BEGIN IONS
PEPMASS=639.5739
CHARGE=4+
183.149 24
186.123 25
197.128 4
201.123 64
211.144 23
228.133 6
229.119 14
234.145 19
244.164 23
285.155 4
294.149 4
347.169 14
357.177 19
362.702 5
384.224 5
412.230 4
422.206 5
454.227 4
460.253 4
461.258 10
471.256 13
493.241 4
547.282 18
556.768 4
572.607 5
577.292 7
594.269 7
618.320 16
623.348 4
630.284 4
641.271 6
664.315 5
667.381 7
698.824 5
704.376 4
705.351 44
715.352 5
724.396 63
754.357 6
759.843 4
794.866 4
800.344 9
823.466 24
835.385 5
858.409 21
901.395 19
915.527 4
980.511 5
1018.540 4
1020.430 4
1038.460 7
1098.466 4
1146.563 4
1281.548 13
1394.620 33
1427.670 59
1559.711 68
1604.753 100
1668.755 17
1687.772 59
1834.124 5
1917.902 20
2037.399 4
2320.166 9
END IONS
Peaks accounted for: 228.133 [a2], 234.145 [y2], 285.155 [int(GVQ)], 357.177 [int(LNE)], 362.702 [b7^2], 384.224 [b3], 422.206 [y4], 454.227 [b4-NH3], 471.256 [b4], 493.241 [y5], 641.271 [y11^2], 667.381 [b6], 704.376 [int(PILNEH)], 724.396 [b7], 754.357 [y13^2], 800.344 [y7], 823.466 [b8], 901.395 [y8], 1020.430 [y9-H2O], 1038.460 [y9], 1281.548 [y11], 1394.620 [y12], 1604.753 [y14]
Shortlist: {"[Carbamidomethyl]-TPKSPVGVQPILNEHTFC[Carbamidomethyl]AGMSK": "65%", "TPK[Carbamidomethyl]SPVGVQPILNEHTFC[Carbamidomethyl]AGMSK": "10%"}
The doubt is over which residue is modified.

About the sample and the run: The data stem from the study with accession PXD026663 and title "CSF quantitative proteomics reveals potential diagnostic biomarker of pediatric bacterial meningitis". Source species: Homo sapiens. Recorded for this sample: material: cerebrospinal fluid. Enzyme used for proteolysis: trypsin. Acquisition instrument: Q Exactive. Fragments with a clear isotope pattern were recalculated as singly charged ions.